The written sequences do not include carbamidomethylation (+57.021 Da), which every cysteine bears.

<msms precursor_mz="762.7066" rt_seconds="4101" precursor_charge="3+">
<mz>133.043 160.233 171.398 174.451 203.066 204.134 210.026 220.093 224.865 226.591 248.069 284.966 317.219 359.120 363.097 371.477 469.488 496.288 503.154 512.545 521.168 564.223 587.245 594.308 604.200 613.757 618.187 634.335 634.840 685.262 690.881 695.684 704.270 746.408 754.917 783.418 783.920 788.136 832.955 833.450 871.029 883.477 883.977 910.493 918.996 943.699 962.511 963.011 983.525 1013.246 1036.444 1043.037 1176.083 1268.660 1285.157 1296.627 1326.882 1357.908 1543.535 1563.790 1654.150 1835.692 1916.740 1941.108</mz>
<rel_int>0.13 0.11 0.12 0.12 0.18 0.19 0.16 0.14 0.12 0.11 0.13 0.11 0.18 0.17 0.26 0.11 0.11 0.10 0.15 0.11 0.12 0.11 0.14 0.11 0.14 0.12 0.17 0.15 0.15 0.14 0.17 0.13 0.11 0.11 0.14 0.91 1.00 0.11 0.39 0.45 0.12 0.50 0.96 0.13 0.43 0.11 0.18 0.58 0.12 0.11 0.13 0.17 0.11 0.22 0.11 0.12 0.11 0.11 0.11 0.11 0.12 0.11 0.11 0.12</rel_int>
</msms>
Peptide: SDCSATVGQIGNIEHGTLEIGK
Estimated probability: 0.99
Error: +1.0 ppm; Share of listed intensity explained: 55%; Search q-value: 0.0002; From protein: Large ribosomal subunit protein uL2 (rplB, Q3ZZM1); Location: 186-207; Observed mass: 2285.098 Da; Residues whose order the peaks leave open: S1-D2, G11-I13, E14-E19, G21-K22
Ion assignments:
133.04 imm. C(cam)
203.07 b2+
204.13 y2+
317.22 y3+
363.10 b3+
503.15 b5-H2O+
521.17 b5+
604.20 b6-H2O+
634.34 y12++
634.84 y12++ 13C
690.88 y13++
754.92 y14++
783.42 y15++
783.92 y15++ 13C
832.96 y16++
833.45 y16++ 13C
883.48 y17++
883.98 y17++ 13C
910.49 y18-NH3++
919.00 y18++
962.51 y19++
983.53 y9+

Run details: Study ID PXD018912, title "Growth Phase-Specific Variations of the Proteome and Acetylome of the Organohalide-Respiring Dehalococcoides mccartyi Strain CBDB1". The biological source of the sample is Dehalococcoides mccartyi CBDB1. Urea lysis with freeze/thaw and sonication, DTT/IAA, trypsin digestion, C18 desalting; acetyl-lysine peptides enriched with PTMScan antibody beads; nanoLC C18 100 min gradient, Orbitrap Fusion or Q Exactive HF, HCD data-dependent acquisition. Conditions of this sample: strain: CBDB1; material: cells; medium: carbonate-buffered synthetic medium with acetate, hydrogen and 1,2,3-trichlorobenzene. Cleaved with trypsin.